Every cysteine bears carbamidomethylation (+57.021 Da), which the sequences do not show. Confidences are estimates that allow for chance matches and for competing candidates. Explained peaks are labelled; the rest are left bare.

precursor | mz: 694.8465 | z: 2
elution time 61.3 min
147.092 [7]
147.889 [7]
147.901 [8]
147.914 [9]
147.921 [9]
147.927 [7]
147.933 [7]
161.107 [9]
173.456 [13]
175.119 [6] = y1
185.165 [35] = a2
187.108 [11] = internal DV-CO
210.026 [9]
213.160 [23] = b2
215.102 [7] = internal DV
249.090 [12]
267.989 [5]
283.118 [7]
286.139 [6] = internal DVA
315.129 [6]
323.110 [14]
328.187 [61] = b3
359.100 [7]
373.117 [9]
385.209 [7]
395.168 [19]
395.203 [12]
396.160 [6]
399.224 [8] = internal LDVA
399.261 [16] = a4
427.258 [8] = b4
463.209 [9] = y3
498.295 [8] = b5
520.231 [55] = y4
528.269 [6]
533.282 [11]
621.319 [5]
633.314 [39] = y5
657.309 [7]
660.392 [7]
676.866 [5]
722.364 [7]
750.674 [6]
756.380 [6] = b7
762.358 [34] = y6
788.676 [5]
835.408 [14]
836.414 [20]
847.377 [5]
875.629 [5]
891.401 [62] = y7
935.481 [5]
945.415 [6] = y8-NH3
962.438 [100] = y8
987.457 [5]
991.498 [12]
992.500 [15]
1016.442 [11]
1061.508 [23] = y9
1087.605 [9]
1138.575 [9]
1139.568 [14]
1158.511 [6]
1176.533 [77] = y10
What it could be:
  VLDVAEELGCQR 70%
  VIDVAEELGCQR 30%
Measured neutral mass: 1387.678 Da
Likely interfering peptide: M[+15.9949]TFGVNTSPFGGR, charge 2, m/z 693.83; its peaks: b2 249.090, b3 396.160, y5 533.282, y8 835.408, y10 991.498

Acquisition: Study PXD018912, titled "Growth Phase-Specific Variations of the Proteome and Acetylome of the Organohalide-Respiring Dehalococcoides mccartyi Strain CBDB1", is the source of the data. Taxon: Dehalococcoides mccartyi CBDB1. The sample: strain: CBDB1; material: cells; medium: carbonate-buffered synthetic medium with acetate, hydrogen and 1,2,3-trichlorobenzene. Digestion: trypsin.